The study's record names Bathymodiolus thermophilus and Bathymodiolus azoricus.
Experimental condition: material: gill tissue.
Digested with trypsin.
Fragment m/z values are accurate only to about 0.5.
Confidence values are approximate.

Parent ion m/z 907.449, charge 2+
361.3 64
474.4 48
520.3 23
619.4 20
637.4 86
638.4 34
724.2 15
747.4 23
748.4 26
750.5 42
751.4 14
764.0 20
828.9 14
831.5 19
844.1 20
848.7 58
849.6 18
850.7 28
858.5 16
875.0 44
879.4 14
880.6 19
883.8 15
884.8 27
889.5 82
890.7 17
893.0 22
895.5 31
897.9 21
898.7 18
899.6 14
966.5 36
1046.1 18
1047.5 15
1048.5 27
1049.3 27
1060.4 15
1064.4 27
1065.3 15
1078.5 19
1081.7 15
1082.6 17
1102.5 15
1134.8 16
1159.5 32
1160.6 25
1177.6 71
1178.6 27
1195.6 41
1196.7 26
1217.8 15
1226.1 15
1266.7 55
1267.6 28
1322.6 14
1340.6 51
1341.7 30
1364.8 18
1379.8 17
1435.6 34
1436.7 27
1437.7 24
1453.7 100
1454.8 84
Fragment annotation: 361.3 -> y3, 474.4 -> y4, 637.4 -> y5, 750.5 -> y6, 879.4 -> y7, 966.5 -> y8, 1081.7 -> y9, 1195.6 -> y10, 1266.7 -> y11, 1379.8 -> y12, 764.0 -> y13^2, 619.4 -> b6, 1064.4 -> b10, 1177.6 -> b11, 1340.6 -> b12, 1453.7 -> b13, 831.5 -> b8-NH3, 1047.5 -> b10-NH3, 1159.5 -> b11-H2O, 1322.6 -> b12-H2O, 520.3 -> a5, 638.4 -> y5 M+1, 751.4 -> y6 M+1, 1065.3 -> b10 M+1, 1196.7 -> y10 M+1, 1267.6 -> y11 M+1, 1341.7 -> b12 M+1, 1454.8 -> b13 M+1
Likeliest peptide: SAEFLANDSEIYIKDV
Estimated probability: 99%
Runners-up: none found
Mods: none; Formula: C81H124N18O29; Monoisotopic mass: 1812.8782 Da; Explained intensity: 55%; Bond coverage: 11 of 15; Precursor neutral mass: 1812.883 Da; Residues whose order the peaks leave open: S1-E3, K14-V16